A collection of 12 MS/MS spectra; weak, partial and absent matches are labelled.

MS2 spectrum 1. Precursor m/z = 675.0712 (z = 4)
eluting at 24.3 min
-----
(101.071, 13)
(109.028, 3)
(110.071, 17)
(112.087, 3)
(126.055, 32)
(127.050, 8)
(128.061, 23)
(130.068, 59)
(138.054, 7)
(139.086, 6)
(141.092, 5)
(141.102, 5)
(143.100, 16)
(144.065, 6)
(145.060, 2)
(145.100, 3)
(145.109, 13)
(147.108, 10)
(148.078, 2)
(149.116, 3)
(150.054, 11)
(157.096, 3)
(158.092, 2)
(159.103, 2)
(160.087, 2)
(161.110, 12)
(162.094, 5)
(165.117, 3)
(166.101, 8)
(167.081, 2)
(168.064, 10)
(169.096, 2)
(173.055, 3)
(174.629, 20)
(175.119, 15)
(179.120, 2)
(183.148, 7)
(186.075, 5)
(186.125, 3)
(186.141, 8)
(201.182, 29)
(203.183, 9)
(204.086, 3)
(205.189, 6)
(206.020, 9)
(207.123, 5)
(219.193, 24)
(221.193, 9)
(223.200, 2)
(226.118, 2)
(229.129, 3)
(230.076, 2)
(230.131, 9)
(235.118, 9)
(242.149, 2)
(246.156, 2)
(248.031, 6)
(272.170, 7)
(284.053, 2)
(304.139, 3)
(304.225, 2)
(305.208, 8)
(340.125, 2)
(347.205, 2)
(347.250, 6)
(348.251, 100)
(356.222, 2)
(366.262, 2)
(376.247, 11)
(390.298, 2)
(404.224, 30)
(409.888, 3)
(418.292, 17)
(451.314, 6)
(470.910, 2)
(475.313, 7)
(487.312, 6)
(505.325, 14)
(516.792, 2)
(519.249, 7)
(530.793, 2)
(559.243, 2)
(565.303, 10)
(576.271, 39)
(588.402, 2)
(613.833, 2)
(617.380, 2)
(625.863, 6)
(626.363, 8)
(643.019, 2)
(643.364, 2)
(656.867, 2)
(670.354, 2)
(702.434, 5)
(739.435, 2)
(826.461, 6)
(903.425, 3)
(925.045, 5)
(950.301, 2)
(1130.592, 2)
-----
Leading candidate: [+304.2054]-LSPHSPHS[+79.9663]PIQGGN[+0.9840]GGNVGDGTAR
Assignment confidence: low
Also possible: [+304.2054]-LSPHSPHS[+79.9663]PIQGGNGGNVGDGTAR selected as M+1 - very low
The 1 Da shift has two readings: isotope or deamidation.
Observed mass: 2696.256 Da
Identified fragments (first sequence):
- imm. Q, 101.071
- imm. H, 110.071
- imm. R-NH3, 112.087
- y1-NH3, 158.092
- y1, 175.119
- y2-NH3, 229.129
- int(GGN[+0.9840]), 230.076
- y2, 246.156
- y3, 347.205
- a1, 390.298
- y4, 404.224
- b1, 418.292
- b2-H2O, 487.312
- b2, 505.325
- y5, 519.249
- b7^2, 530.793
- y6-NH3, 559.243
- b8-H3PO4^2, 565.303
- y6, 576.271
- b9-H3PO4^2, 613.833
- b4, 739.435
- b5, 826.461
- y10, 903.425

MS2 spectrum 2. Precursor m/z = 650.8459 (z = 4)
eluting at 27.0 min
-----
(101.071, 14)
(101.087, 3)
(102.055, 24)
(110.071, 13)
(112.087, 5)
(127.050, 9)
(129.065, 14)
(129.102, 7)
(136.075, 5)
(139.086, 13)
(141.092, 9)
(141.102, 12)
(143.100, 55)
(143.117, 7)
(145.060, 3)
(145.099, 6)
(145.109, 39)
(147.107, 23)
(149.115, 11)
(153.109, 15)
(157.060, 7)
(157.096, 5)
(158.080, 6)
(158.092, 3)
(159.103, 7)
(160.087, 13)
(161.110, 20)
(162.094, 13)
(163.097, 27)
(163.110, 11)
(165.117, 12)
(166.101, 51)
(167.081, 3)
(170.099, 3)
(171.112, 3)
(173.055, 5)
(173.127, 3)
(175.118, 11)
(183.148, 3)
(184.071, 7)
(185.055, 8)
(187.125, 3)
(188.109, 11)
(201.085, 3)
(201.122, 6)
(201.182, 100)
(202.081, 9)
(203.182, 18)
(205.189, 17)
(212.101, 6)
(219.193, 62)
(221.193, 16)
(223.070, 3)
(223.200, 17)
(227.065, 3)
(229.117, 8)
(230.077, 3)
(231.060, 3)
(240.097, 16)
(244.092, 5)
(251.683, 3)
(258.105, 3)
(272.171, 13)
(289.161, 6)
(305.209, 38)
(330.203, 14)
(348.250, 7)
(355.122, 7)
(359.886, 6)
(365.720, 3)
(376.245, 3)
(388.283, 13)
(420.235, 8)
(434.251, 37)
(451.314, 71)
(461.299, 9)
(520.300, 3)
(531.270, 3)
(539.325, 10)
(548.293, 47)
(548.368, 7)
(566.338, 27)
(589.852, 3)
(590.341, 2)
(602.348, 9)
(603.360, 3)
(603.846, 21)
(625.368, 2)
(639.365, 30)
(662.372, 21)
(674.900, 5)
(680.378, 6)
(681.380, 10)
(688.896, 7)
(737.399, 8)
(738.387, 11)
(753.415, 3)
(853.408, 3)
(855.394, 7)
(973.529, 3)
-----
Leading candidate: [+304.2054]-ENPK[+304.2054]EAVEQDNGNDK[+304.2054] selected as M+1
Assignment confidence: low
Also possible: [+304.2054]-ENPK[+304.2054]EAVEQDN[+0.9840]GNDK[+304.2054] - low
From protein: Heat shock protein 23 (Hsp23, P02516)
Observed mass: 2599.354 Da (M+1 peak)
Identified fragments (first sequence):
- imm. Q, 101.071
- imm. E, 102.055
- whole tag, 305.209
- b1, 434.251
- y1, 451.314
- a2, 520.300
- b2-NH3, 531.270
- b4^2, 539.325
- b2, 548.293
- y2, 566.338
- b5^2, 603.846
- b6^2, 639.365
- y3-H2O, 662.372
- y3, 680.378
- y3 isotope, 681.380
- b7^2, 688.896
- y4, 737.399
- b8^2, 753.415

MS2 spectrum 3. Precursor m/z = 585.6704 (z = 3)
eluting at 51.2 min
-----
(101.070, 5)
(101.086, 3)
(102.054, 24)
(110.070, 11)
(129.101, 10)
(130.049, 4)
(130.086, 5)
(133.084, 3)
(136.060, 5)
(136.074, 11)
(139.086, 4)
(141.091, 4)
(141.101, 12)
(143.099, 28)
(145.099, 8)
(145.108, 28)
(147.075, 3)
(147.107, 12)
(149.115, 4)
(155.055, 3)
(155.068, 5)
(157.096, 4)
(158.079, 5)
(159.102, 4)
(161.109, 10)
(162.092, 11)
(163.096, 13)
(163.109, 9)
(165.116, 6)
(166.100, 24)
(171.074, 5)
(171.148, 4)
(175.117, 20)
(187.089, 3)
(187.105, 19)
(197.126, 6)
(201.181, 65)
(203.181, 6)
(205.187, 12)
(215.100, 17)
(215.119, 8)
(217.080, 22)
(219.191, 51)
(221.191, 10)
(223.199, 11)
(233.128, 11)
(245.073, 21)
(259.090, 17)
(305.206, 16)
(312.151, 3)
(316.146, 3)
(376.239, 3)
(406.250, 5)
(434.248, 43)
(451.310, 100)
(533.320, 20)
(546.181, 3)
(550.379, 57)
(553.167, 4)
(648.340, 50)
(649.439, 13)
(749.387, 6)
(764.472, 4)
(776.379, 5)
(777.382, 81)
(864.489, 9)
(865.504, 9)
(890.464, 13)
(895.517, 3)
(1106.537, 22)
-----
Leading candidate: [+304.2054]-EVDEITDVVK[+304.2054]
Assignment confidence: very high
Bonds covered: 9 of 9
Observed mass: 1753.989 Da
Peptide ends: one end was not made by the enzyme
Identified fragments:
- imm. E, 102.054
- whole tag, 305.206
- int(TDV), 316.146
- a1, 406.250
- b1, 434.248
- y1, 451.310
- b2, 533.320
- y2, 550.379
- b3, 648.340
- y3, 649.439
- a4, 749.387
- y4, 764.472
- b4, 777.382
- b5, 890.464
- b7, 1106.537

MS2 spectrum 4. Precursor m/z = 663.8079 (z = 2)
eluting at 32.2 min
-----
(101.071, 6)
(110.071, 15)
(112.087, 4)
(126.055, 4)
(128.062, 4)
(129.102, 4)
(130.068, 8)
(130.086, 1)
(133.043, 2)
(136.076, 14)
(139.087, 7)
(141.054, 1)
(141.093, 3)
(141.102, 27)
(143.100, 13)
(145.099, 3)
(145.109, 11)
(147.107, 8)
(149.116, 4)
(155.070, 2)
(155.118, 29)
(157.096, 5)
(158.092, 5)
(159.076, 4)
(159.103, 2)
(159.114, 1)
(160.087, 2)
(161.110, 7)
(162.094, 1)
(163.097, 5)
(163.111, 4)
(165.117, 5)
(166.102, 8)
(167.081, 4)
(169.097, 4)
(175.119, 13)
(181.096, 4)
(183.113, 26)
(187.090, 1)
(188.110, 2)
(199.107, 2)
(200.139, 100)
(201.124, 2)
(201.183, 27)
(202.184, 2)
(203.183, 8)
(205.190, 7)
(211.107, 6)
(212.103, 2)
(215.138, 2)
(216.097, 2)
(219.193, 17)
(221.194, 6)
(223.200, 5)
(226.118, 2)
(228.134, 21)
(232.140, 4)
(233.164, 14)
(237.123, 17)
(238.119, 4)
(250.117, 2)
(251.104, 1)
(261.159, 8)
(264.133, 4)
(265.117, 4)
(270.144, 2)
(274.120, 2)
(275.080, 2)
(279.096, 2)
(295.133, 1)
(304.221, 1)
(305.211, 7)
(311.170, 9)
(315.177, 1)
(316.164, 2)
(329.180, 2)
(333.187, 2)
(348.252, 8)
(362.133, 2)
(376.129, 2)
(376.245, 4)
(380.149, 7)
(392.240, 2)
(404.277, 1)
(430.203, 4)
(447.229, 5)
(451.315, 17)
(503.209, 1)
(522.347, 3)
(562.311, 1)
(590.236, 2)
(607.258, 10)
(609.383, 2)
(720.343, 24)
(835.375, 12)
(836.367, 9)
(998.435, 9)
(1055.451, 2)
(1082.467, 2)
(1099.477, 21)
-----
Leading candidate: NITYDLC[+57.0215]NTGR
Assignment confidence: very high
Bonds covered: 8 of 10
From protein: Cytosol aminopeptidase (loopin-1, Q7K2S9)
Observed mass: 1325.601 Da
Identified fragments:
- imm. R-NH3, 112.087
- imm. C(cam), 133.043
- imm. Y, 136.076
- y1-NH3, 158.092
- y1, 175.119
- a2, 200.139
- b2-NH3, 211.107
- b2, 228.134
- y2, 232.140
- y5-H2O^2, 295.133
- b3-H2O, 311.170
- y3-H2O, 315.177
- y3-NH3, 316.164
- b3, 329.180
- y3, 333.187
- int(C[+57.0215]NT), 376.129
- y4-NH3, 430.203
- y4, 447.229
- b5-NH3, 590.236
- y5, 607.258
- b6, 720.343
- y7, 835.375
- y8, 998.435
- y9-NH3, 1082.467
- y9, 1099.477

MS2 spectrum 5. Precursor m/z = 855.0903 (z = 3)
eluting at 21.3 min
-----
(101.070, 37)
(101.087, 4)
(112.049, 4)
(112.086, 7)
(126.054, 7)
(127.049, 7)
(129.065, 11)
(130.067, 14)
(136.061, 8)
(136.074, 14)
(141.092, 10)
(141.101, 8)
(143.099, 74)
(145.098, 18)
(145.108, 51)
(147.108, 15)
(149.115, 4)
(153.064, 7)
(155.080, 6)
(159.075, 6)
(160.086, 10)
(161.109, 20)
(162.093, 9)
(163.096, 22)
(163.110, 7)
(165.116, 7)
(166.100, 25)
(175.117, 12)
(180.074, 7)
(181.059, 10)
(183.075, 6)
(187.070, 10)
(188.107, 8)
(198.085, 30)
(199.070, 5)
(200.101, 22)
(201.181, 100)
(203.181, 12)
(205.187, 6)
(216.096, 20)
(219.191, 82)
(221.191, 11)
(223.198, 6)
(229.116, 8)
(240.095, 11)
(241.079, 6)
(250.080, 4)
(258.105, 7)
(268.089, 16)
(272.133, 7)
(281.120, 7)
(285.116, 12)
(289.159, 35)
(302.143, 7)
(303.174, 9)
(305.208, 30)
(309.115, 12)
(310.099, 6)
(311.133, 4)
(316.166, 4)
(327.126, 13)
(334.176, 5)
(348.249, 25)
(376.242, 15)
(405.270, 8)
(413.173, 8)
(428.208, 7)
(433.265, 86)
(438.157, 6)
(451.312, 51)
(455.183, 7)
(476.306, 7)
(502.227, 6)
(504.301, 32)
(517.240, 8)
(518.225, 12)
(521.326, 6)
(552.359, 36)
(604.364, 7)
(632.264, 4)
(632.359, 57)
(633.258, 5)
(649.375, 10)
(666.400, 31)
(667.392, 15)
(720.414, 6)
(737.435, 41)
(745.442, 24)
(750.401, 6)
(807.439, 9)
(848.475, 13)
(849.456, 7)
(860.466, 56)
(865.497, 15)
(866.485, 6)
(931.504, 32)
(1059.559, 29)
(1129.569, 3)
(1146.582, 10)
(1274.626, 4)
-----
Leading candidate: [+304.2054]-QAQLDAQSQS[+79.9663]QEQANTK[+304.2054]
Assignment confidence: high
Bonds covered: 13 of 16
From protein: GH11711p (CG17093, Q9VKT1)
Observed mass: 2562.249 Da
Peptide ends: one end was not made by the enzyme
Identified fragments:
- imm. Q, 101.070
- whole tag, 305.208
- a1, 405.270
- int(AQLD), 428.208
- b1, 433.265
- y1, 451.312
- a2, 476.306
- b2, 504.301
- y2, 552.359
- a3, 604.364
- b3, 632.359
- y3-NH3, 649.375
- y3, 666.400
- y4-NH3, 720.414
- y4, 737.435
- b4, 745.442
- b5, 860.466
- y5, 865.497
- b6, 931.504
- b7, 1059.559
- b8-NH3, 1129.569
- b8, 1146.582

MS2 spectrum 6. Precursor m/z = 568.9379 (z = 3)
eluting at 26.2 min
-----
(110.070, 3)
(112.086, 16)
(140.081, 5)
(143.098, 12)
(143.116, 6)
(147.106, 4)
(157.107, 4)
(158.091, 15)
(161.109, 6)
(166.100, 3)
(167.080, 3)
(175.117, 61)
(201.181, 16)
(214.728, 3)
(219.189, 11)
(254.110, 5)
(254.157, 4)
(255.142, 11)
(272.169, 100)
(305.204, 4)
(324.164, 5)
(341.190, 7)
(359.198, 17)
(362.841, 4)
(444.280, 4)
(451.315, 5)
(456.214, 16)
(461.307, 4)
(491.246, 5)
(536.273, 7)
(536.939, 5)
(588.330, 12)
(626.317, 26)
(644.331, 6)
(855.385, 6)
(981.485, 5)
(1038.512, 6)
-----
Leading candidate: [+304.2054]-RGS[+79.9663]FGGDGLDSPR
Assignment confidence: moderate
Observed mass: 1703.792 Da
Identified fragments:
- imm. R-NH3, 112.086
- y1-H2O, 157.107
- y1-NH3, 158.091
- y1, 175.117
- y2-H2O, 254.157
- y2-NH3, 255.142
- y2, 272.169
- y3-H2O, 341.190
- y3, 359.198
- y4-H2O, 456.214
- b1, 461.307
- parent-H3PO4^3, 536.273
- y6-H2O, 626.317
- y6, 644.331
- y9-H2O, 855.385

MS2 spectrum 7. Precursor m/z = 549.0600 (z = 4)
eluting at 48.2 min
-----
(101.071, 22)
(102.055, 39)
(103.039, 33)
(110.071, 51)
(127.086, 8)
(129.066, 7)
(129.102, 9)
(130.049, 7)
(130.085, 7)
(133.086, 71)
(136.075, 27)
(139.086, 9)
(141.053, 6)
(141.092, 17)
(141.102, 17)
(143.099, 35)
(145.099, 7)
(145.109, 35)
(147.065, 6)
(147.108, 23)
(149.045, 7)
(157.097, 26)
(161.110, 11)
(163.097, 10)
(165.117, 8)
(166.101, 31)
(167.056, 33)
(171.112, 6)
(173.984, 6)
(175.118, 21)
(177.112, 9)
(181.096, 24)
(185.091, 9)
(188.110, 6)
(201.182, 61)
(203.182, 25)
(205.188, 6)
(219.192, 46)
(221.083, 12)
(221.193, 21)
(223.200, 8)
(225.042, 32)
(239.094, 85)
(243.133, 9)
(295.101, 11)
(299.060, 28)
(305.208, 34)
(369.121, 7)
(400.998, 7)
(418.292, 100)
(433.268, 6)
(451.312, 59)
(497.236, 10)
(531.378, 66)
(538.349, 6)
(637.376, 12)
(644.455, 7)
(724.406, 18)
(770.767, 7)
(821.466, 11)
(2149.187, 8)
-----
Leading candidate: [+304.2054]-LILEGAN[+0.9840]GPTTPSGEK[+304.2054]
Assignment confidence: moderate
Also possible: [+304.2054]-LILEGANGPTTPSGEK[+304.2054] selected as M+1 - very low
The 1 Da shift has two readings: isotope or deamidation.
From protein: Glutamate dehydrogenase (bb8, Q9VCN3)
Observed mass: 2192.211 Da
Identified fragments (first sequence):
- imm. E, 102.055
- whole tag, 305.208
- b1, 418.292
- y1, 451.312
- b2, 531.378
- y3, 637.376
- b3, 644.455
- y4, 724.406
- y5, 821.466

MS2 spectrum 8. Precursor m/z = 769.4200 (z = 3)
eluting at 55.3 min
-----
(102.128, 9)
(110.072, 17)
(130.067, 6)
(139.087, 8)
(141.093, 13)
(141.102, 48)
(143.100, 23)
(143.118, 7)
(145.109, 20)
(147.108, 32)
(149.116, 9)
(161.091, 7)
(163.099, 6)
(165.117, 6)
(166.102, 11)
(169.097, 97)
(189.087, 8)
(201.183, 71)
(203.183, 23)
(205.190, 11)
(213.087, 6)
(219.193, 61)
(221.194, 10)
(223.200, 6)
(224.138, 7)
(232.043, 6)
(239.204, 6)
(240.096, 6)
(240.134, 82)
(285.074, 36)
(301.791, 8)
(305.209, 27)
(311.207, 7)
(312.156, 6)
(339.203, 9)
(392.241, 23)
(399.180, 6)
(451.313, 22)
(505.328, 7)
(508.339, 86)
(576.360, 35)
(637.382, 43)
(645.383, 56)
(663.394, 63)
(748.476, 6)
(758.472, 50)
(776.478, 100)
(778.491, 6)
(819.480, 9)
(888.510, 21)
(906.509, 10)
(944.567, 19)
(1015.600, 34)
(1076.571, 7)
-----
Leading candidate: [+304.2054]-SLASIPAAVSTSS[+79.9663]LEGK[+304.2054]
Assignment confidence: moderate
Also possible: [+304.2054]-SLASIPAAVSTS[+79.9663]SLEGK[+304.2054] - very low; [+304.2054]-SLASIPAAVS[+79.9663]TSSLEGK[+304.2054] - very low; [+304.2054]-SLASIPAAVST[+79.9663]SSLEGK[+304.2054] - very low
The peaks do not settle the modification site.
From protein: UBX domain-containing protein 4 (anon-WO0172774.24, Q9Y114)
Observed mass: 2305.238 Da
Identified fragments (first sequence):
- int(PA-CO), 141.102
- int(ST-CO), 161.091
- int(PA), 169.097
- int(ST), 189.087
- int(PAA), 240.134
- whole tag, 305.209
- int(PAAV), 339.203
- b1, 392.241
- y1, 451.313
- b2, 505.328
- y2, 508.339
- b3, 576.360
- y3, 637.382
- b4-H2O, 645.383
- b4, 663.394
- b5-H2O, 758.472
- b5, 776.478
- y5-H3PO4, 819.480
- y6-H3PO4, 906.509
- b7, 944.567
- b8, 1015.600

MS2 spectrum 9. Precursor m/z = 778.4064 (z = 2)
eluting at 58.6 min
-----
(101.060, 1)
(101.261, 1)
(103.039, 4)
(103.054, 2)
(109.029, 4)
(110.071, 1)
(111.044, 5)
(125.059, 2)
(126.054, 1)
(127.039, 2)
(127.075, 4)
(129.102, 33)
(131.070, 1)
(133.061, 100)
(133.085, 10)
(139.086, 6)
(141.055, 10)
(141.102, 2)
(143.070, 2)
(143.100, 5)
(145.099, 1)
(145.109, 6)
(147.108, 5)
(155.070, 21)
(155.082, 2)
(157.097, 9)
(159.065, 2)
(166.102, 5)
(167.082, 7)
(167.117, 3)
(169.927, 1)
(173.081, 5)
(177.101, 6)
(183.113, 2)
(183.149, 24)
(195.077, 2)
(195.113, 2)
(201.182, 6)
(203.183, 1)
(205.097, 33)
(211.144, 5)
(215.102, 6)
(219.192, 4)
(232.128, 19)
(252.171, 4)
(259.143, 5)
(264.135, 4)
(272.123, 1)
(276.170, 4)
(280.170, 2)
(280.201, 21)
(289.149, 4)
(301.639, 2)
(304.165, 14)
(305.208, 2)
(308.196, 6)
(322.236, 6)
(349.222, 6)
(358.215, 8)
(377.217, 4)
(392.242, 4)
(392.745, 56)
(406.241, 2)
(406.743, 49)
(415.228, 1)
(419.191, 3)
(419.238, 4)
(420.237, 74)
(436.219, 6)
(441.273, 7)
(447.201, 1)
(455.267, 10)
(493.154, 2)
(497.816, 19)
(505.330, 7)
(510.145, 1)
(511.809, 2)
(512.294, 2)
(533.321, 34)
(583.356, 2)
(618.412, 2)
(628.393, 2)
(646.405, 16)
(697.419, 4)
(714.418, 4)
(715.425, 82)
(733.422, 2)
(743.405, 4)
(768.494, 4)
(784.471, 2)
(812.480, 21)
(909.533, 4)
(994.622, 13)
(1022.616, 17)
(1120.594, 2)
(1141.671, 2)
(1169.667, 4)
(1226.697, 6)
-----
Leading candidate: [+304.2054]-DILS[+79.9663]PPIFGVN
Assignment confidence: very high
Bonds covered: 8 of 10
From protein: Accessory gland protein Acp36DE (Acp36DE, Q9V3R1)
Observed mass: 1554.798 Da
Peptide ends: one end was not made by the enzyme
Identified fragments:
- int(GV-CO), 129.102
- y1, 133.061
- int(GV), 157.097
- int(PP-CO), 167.117
- int(FG-CO), 177.101
- int(PI-CO), 183.149
- int(PP), 195.113
- int(FG), 205.097
- int(PI), 211.144
- y2-NH3, 215.102
- y2, 232.128
- y3-NH3, 272.123
- y3, 289.149
- int(FGV), 304.165
- int(PPI), 308.196
- a1, 392.242
- y4-NH3, 419.191
- b1, 420.237
- y4, 436.219
- int(PPIF), 455.267
- a2, 505.330
- b2, 533.321
- a3, 618.412
- b3-H2O, 628.393
- b3, 646.405
- b4-H3PO4, 715.425
- y7, 743.405
- b5-H3PO4, 812.480
- b6-H3PO4, 909.533
- b7-H3PO4, 1022.616
- b7, 1120.594
- b9-H3PO4, 1226.697

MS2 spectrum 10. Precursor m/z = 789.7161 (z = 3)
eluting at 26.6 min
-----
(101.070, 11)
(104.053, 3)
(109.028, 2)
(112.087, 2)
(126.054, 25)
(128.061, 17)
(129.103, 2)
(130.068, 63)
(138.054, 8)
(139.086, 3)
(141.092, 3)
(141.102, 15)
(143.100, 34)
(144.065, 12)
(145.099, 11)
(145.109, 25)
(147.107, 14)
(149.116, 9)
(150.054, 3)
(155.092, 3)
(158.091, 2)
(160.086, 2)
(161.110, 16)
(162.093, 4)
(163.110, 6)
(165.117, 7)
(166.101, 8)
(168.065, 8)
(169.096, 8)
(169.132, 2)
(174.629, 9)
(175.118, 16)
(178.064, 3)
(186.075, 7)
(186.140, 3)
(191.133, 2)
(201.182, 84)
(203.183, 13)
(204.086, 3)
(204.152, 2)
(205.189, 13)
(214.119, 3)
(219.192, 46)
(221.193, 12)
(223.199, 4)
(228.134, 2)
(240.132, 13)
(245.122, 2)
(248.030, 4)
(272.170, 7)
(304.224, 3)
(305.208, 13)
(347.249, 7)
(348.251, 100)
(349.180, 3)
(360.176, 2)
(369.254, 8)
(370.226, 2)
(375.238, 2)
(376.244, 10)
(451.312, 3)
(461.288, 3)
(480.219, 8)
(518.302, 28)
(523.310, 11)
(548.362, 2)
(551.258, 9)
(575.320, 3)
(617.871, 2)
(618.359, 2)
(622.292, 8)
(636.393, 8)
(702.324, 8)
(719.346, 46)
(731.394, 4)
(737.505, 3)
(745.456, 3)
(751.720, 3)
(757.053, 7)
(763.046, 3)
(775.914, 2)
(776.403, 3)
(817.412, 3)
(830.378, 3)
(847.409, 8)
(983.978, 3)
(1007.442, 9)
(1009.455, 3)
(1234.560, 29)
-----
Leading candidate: [+304.2054]-K[+304.2054]NS[+79.9663]N[+0.9840]GGLC[+57.0215]QPAAMSSR
Assignment confidence: high
Also possible: [+304.2054]-K[+304.2054]N[+0.9840]S[+79.9663]NGGLC[+57.0215]QPAAMSSR - very low
Bonds covered: 10 of 15
From protein: Uncharacterized protein (Dmel\CG14540, Q9VBJ6)
Observed mass: 2366.126 Da
Identified fragments (first sequence):
- imm. Q, 101.070
- imm. M, 104.053
- imm. R-NH3, 112.087
- y1-NH3, 158.091
- y1, 175.118
- int(GGL), 228.134
- int(PAA), 240.132
- y2-NH3, 245.122
- whole tag, 305.208
- y3, 349.180
- y7^2, 360.176
- b1^2, 369.254
- y4, 480.219
- b4-H3PO4^2, 518.302
- y5, 551.258
- b6-H3PO4^2, 575.320
- y6, 622.292
- y7-NH3, 702.324
- y7, 719.346
- b1, 737.505
- parent-H3PO4^3, 757.053
- b9-H3PO4^2, 775.914
- y8-NH3, 830.378
- y8, 847.409
- y9, 1007.442
- y12, 1234.560

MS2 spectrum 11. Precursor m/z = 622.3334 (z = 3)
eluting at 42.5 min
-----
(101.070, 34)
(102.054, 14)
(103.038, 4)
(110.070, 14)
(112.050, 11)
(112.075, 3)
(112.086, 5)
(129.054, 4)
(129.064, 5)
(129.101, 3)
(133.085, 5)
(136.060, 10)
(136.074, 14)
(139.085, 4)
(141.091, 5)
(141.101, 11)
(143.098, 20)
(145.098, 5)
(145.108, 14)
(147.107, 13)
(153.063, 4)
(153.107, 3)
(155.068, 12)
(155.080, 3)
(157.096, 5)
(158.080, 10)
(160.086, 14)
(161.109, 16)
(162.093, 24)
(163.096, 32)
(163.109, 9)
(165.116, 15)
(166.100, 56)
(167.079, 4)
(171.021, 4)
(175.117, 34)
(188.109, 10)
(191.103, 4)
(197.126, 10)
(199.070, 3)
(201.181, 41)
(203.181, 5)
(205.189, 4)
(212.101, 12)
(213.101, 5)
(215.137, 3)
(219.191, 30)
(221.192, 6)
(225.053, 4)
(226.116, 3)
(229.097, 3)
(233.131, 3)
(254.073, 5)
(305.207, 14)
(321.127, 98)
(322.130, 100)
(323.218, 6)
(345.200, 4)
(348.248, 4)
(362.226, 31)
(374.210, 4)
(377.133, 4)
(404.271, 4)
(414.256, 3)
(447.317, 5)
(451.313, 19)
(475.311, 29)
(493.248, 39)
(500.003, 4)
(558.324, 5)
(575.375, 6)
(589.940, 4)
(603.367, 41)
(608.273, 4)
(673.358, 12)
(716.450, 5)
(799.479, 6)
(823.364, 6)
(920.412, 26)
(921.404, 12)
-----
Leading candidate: [+304.2054]-GLQLTQPNTN[+0.9840]NFGR
Assignment confidence: very high
Bonds covered: 9 of 13
From protein: Small ribosomal subunit protein eS17 (RpS17, P17704)
Observed mass: 1863.978 Da
Identified fragments:
- imm. Q, 101.070
- imm. R-NH3, 112.086
- y1, 175.117
- whole tag, 305.207
- b1, 362.226
- a2, 447.317
- b2, 475.311
- y4, 493.248
- a3, 575.375
- b3, 603.367
- y5, 608.273
- b4, 716.450
- b5-H2O, 799.479
- y7, 823.364
- y8, 920.412

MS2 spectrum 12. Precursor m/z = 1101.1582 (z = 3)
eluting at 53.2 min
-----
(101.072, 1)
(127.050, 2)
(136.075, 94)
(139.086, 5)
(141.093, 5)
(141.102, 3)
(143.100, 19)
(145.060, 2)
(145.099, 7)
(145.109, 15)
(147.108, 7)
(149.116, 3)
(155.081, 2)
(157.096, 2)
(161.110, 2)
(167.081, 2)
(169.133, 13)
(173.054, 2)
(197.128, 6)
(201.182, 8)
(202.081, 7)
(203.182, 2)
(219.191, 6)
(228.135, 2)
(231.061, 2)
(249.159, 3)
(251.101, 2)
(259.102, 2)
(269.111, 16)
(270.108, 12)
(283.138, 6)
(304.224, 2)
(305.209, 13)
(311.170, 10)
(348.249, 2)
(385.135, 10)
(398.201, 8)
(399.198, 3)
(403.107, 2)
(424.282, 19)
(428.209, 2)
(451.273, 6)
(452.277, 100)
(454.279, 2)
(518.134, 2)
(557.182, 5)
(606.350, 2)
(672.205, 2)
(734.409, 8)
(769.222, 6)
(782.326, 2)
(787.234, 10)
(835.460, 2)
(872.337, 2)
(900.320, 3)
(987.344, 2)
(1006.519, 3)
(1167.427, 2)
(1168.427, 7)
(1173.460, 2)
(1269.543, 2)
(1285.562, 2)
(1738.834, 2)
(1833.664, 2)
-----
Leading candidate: [+304.2054]-FPGQTGNTSGSGNNLPVNSPGDN[+0.9840]GDDDLYS
Assignment confidence: low
Also possible: [+304.2054]-FPGQTGNTSGSGNNLPVNSPGDNGDDDLYS selected as M+1 - very low
The 1 Da shift has two readings: isotope or deamidation.
Observed mass: 3300.453 Da
Identified fragments (first sequence):
- imm. Q, 101.072
- int(SG-H2O), 127.050
- imm. Y, 136.075
- int(SG), 145.060
- int(PG), 155.081
- int(PV-CO), 169.133
- int(GD), 173.054
- int(PV), 197.128
- int(NS), 202.081
- int(NL), 228.135
- int(DN[+0.9840]), 231.061
- y2-H2O, 251.101
- int(SGN), 259.102
- y2, 269.111
- int(PGD), 270.108
- int(PGQ), 283.138
- whole tag, 305.209
- int(PVN), 311.170
- int(PGDN[+0.9840]), 385.135
- int(PVNS), 398.201
- int(GNNL), 399.198
- int(DN[+0.9840]GD), 403.107
- a1, 424.282
- b1, 452.277
- int(PGDN[+0.9840]GD), 557.182
- b3, 606.350
- b4, 734.409
- b5, 835.460
- b7, 1006.519
- y11, 1168.427

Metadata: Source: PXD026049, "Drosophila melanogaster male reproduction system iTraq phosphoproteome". Organism of origin: Drosophila melanogaster. The sample: material: male reproductive system (testis, accessory gland, ejaculatory duct, ejaculatory bulb); extract: TiO2 phosphopeptide enrichment; mixed conditions: Wolbachia wMel-infected and uninfected males, 3 replicates each. Protease for the digest: trypsin. Measured on Q Exactive HF (HCD).